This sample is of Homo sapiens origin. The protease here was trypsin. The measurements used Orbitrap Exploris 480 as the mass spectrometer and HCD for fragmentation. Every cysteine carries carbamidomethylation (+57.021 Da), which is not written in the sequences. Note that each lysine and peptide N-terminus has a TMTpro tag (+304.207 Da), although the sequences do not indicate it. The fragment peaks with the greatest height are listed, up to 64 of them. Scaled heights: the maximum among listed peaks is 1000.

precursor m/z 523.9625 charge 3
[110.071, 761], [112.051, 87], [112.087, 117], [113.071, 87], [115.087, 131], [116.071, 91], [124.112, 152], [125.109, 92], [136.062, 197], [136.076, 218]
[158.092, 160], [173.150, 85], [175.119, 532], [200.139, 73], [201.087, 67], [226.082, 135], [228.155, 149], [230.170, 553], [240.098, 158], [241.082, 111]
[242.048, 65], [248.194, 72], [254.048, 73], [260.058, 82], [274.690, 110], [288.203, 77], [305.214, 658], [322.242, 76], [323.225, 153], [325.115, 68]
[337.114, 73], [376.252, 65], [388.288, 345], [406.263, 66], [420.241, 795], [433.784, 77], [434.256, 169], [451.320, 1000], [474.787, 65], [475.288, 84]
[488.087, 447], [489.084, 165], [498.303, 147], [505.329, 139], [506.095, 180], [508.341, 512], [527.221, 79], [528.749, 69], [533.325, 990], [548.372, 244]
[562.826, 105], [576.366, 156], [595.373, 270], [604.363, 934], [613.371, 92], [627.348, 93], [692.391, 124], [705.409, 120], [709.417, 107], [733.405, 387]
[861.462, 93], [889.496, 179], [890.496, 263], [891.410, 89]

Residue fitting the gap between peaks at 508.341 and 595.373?
A difference of 87.032 is observed; it matches serine (S), residue mass 87.032.

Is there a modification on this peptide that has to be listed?
No reportable modification.

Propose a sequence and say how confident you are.
DLAEQNSGK (high, 99%)

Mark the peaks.
451.32: y1
508.34: y2
595.37: y3
709.42: y4
420.24: b1
533.33: b2
604.36: b3
733.41: b4
861.46: b5
692.39: y4-NH3
505.33: a2
576.37: a3
705.41: a4
305.21: whole tag

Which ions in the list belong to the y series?
y1, y2, y3 and y4.

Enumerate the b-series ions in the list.
b1, b2, b3, b4 and b5.

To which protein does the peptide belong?
VWFA and cache domain-containing protein 1 (CACHD1, Q5VU97), residues 399 to 407.

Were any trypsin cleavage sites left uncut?
There are none.